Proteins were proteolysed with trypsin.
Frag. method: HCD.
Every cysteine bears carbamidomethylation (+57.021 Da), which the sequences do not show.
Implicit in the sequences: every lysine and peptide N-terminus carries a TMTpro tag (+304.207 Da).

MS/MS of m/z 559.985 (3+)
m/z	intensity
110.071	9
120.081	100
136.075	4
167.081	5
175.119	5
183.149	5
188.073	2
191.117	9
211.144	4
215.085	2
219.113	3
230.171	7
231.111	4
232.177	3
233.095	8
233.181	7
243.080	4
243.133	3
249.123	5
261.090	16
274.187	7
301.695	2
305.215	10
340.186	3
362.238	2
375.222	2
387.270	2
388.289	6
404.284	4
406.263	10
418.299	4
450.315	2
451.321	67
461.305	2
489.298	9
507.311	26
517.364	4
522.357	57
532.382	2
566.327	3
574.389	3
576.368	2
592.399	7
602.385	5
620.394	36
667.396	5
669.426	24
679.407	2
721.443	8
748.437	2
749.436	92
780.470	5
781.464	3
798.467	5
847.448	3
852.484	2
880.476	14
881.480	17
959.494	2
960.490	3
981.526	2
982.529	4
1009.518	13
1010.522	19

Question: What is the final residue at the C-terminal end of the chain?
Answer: K = lysine.

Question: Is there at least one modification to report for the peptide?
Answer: No reportable modification.

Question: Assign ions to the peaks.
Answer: 451.321 is y1 +K | 522.357 is y2 +A | 669.426 is y3 +F | 798.467 is y4 +E | 406.263 is b1 +T | 507.311 is b2 +T | 620.394 is b3 +L | 749.436 is b4 +E | 880.476 is b5 +M | 1009.518 is b6 +E | 489.298 is b2-H2O | 602.385 is b3-H2O | 592.399 is a3 | 721.443 is a4 | 852.484 is a5 | 981.526 is a6 | 191.117 is internal FA-CO | 219.113 is internal FA | 233.095 is internal EM-CO | 243.080 is internal EM-H2O | 243.133 is internal LE | 261.090 is internal EM | 120.081 is imm(F) | 305.215 is tag ion

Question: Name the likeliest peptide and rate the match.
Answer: TTLEMEFAK (prob. 0.99)

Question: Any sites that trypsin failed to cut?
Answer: The peptide contains none.